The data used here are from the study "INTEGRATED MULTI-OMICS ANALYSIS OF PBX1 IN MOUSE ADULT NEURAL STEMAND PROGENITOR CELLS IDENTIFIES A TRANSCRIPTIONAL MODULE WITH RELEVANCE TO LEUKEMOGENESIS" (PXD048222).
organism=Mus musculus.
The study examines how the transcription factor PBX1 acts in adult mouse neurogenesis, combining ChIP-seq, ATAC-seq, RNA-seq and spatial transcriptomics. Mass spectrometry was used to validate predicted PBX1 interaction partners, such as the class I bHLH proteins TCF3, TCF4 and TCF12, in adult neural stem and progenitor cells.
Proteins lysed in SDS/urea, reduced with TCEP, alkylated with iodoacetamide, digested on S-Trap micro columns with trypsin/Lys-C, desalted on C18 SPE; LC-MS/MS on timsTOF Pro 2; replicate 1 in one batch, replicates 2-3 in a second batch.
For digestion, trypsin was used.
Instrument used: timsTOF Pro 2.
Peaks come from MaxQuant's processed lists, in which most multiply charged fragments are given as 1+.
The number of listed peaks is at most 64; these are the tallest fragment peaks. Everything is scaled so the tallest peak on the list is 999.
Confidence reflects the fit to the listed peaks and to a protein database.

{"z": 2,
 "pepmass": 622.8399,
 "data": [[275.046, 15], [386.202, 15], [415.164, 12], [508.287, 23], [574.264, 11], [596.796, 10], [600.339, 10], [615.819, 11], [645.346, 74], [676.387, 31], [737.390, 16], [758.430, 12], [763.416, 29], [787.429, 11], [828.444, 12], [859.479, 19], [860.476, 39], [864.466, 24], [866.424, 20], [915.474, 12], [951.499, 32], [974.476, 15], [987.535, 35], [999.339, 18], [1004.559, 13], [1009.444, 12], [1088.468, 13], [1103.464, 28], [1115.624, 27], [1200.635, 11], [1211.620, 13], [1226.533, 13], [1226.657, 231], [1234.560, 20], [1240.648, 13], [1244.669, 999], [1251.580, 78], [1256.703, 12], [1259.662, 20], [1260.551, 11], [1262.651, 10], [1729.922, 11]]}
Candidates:
- EKQTIHSVFR | 0.90
Mods: none
Chemical formula: C55H89N17O16
Calculated monoisotopic mass: 1243.6673 Da
Mass error: -1.7 ppm
Backbone bonds with an ion: 6 of 9
From protein: ATP-binding cassette sub-family D member 3 (Abcd3, P55096)
Residues: 288-297
Species: Mus musculus
Neutral mass: 1243.665 Da
Stretches of unproven order: S7-R10
Fragment assignments: parent 1244.669, y5 645.346, y8 987.535, y9 1115.624, y4 508.287, y7 859.479, b6 737.390, b3 386.202, y6 758.430, b5 600.339